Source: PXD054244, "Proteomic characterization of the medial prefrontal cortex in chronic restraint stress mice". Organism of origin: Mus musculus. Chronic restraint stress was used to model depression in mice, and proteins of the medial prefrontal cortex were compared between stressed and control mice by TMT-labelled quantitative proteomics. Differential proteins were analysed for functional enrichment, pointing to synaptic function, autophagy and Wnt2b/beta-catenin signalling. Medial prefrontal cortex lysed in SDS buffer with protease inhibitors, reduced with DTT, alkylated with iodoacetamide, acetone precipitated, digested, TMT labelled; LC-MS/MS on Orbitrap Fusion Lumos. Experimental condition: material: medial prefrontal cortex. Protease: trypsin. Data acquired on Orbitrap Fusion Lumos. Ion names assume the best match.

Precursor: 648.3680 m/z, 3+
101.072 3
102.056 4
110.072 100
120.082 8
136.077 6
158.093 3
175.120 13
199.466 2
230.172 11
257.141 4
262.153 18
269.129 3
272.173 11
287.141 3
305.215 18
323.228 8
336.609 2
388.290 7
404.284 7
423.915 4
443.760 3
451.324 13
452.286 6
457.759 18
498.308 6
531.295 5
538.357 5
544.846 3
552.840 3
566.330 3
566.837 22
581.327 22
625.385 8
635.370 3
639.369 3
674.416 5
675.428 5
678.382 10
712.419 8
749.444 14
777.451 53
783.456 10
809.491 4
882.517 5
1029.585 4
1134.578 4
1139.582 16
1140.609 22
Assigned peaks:
451.324: y1
538.357: y2
625.385: y3
712.419: y4
783.456: y5
882.517: y6
1029.585: y7
452.286: b1
581.327: b2
678.382: b3
777.451: b4
457.759: b5^2
531.295: b6^2
102.056: immonium E
110.072: immonium H
120.082: immonium F
305.215: cleaved tag
Suggested sequence: (tmtpro)-FEPVHFVASSSK(tmtpro)
Posterior probability: 99%
Formula: C78[13C]14H141N17[15N]4O24; Calculated monoisotopic mass: 1942.0809 Da; Precursor error: +0.6 ppm; Intensity explained: 58%; Backbone bonds with an ion: 11 of 11; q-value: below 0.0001; Measured neutral mass: 1942.082 Da; Order not shown by the fragments: none